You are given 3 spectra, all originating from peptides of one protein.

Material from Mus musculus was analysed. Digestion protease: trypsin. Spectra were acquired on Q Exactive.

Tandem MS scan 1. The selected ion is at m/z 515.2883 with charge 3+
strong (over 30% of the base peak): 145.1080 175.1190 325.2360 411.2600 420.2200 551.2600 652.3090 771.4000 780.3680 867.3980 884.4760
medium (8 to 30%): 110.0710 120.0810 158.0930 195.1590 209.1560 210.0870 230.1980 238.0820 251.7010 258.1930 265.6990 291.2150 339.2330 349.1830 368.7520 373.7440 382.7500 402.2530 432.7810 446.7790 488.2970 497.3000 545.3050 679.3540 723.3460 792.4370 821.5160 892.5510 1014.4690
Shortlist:
#1 (itraq4)-K(itraq4)LFSGATMASSR 99%
Fragment annotation: 120.0810 imm. F, 145.1080 tag ion, 158.0930 y1-NH3, 175.1190 y1, 209.1560 b1^2+, 265.6990 b2^2+, 339.2330 b3^2+, 349.1830 y3, 373.7440 b4-H2O^2+, 382.7500 b4^2+, 402.2530 b5-H2O^2+, 411.2600 b5^2+, 420.2200 y4, 446.7790 b6^2+, 488.2970 b7-H2O^2+, 497.3000 b7^2+, 551.2600 y5, 652.3090 y6, 723.3460 y7, 780.3680 y8, 821.5160 b5, 867.3980 y9, 892.5510 b6, 1014.4690 y10

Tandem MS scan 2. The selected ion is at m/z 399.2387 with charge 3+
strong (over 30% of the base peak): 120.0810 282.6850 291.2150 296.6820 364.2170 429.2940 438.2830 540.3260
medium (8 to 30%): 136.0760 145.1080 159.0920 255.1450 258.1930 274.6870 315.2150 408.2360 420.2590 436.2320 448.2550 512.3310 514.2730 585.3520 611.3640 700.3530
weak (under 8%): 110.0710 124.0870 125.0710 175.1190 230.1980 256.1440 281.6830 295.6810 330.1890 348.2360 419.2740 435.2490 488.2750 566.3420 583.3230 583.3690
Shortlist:
#1 (itraq4)-LGPQAFFK(itraq4) 99%
Fragment annotation: 120.0810 imm. F, 145.1080 tag ion, 230.1980 a1, 258.1930 b1, 291.2150 y1, 315.2150 b2, 438.2830 y2, 512.3310 a4, 540.3260 b4, 583.3690 a5, 585.3520 y3, 611.3640 b5

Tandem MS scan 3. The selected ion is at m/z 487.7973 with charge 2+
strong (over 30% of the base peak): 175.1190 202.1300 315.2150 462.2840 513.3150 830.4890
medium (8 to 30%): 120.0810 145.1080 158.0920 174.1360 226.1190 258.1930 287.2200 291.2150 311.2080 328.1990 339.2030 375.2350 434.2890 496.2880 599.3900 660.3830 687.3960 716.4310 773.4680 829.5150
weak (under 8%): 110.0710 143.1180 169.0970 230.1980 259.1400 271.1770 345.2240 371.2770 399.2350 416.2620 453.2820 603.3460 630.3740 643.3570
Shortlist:
#1 (itraq4)-GLFPAGIR 99%
Fragment annotation: 120.0810 imm. F, 145.1080 tag ion, 158.0920 y1-NH3, 169.0970 int(PA), 174.1360 a1, 175.1190 y1, 202.1300 b1, 226.1190 int(PAG), 271.1770 y2-NH3, 287.2200 a2, 315.2150 b2, 328.1990 y3-NH3, 339.2030 int(PAGI), 345.2240 y3, 399.2350 y4-NH3, 416.2620 y4, 434.2890 a3, 462.2840 b3, 496.2880 y5-NH3, 513.3150 y5, 630.3740 b5, 643.3570 y6-NH3, 660.3830 y6, 687.3960 b6, 773.4680 y7

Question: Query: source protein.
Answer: Mitochondrial dicarboxylate carrier (Slc25a10, Q9QZD8).

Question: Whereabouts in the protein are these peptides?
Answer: KLFSGATMASSR (158-169), LGPQAFFK (246-253), GLFPAGIR (254-261).

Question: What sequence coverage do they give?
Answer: 28 of its 287 residues (10%).